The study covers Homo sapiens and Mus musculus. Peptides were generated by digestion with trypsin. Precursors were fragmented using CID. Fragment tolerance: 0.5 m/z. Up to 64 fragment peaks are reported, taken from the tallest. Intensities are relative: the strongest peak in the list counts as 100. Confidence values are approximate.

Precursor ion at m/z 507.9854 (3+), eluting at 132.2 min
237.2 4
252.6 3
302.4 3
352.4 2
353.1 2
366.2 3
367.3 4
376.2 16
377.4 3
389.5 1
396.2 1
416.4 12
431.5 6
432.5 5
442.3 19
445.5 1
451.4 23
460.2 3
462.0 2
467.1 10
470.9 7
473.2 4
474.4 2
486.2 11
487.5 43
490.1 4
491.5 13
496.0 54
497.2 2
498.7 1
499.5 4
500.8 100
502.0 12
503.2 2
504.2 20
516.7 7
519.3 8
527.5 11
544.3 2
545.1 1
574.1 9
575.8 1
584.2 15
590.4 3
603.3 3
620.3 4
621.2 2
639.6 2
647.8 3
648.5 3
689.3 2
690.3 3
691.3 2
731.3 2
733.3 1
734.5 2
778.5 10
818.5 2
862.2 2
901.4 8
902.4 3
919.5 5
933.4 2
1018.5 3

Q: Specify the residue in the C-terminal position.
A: K, lysine.

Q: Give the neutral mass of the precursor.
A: First m/z − 1.00728, then × 3: 1520.934 Da.

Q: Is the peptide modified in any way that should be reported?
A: Yes. Mods: a TMT 6/10/11-plex tag on the N-terminus and a TMT 6/10/11-plex tag on K10.

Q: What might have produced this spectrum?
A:
* (+229.16)-LAIGFSTVQK(+229.16)	secure

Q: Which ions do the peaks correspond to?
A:
- b8-H2O 2+, 500.8
- b7-H2O 2+, 451.4
- y2, 504.2
- y1, 376.2
- b4, 584.2
- y2-H2O, 486.2
- b3, 527.5
- b9 2+, 574.1
- b7, 919.5
- y9 2+, 590.4
- y3, 603.3
- b7 2+, 460.2
- b5 2+, 366.2
- b8, 1018.5
- b6, 818.5

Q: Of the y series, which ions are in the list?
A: y1, y2, y3 and y9.